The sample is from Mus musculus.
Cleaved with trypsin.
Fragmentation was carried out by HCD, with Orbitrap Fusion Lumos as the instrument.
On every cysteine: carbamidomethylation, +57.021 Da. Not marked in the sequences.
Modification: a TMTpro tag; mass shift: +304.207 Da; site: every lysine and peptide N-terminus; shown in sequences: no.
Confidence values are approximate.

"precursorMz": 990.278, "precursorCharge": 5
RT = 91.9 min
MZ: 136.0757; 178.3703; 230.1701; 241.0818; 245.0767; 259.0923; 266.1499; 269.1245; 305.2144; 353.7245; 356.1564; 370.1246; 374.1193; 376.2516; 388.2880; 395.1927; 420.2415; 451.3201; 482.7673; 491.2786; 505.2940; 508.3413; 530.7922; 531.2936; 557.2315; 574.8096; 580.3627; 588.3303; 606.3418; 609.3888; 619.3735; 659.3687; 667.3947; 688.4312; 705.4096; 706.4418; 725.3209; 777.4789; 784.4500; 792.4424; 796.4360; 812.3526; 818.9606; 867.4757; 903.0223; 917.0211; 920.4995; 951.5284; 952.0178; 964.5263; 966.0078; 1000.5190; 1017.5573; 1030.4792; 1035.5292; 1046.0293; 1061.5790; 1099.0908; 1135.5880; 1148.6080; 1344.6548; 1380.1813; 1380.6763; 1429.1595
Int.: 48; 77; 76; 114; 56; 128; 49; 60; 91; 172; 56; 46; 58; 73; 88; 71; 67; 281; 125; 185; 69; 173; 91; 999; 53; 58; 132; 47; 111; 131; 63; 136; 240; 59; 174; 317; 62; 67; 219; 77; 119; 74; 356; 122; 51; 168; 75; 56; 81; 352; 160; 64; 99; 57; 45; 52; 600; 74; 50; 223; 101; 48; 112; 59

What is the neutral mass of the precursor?
Mass (neutral) 4946.354 Da, computed as (m/z − 1.00728) × 5.

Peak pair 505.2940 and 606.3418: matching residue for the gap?
Observed 101.0478, residue mass 101.0477, matched to threonine (T).

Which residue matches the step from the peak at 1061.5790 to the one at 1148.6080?
The gap is 87.0290, which matches serine (S), residue mass 87.0320.

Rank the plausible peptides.
AETVSQSQKS(+79.97)PVSNYSECDAPGNSNSSVSISPPAESEK
Chance of being right: 98%

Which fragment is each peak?
imm Y = 136.08 | int PPA = 266.15 | int PGN = 269.12 | cleaved tag = 305.21 | int PGNS = 356.16 | b1 = 376.25 | int PPAE = 395.19 | y1 = 451.32 | y6^2 = 482.77 | b2 = 505.29 | y7^2 = 531.29 | int PGNSNS = 557.23 | y8^2 = 574.81 | y2 = 580.36 | b3-18 = 588.33 | b3 = 606.34 | y3 = 667.39 | b4 = 705.41 | b9^2 = 784.45 | b5 = 792.44 | y4 = 796.44 | b10-98^2 = 818.96 | y5 = 867.48 | b12-98^2 = 917.02 | b6 = 920.50 | y6 = 964.53 | b12^2 = 966.01 | b13-18^2 = 1000.52 | b14-98^2 = 1017.56 | y18^2 = 1046.03 | y7 = 1061.58 | b15-98^2 = 1099.09 | b8 = 1135.59 | y8 = 1148.61 | b19-98^2 = 1344.65 | b20-98^2 = 1380.18 | b20-98^2 M+1 = 1380.68 | b20^2 = 1429.16

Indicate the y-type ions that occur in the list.
y1, y2, y3, y4, y5, y6, y7, y8 and y18.

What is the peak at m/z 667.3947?
The signal at m/z 667.3947 corresponds to y3, namely the last 3 residues (SEK), charge 1+.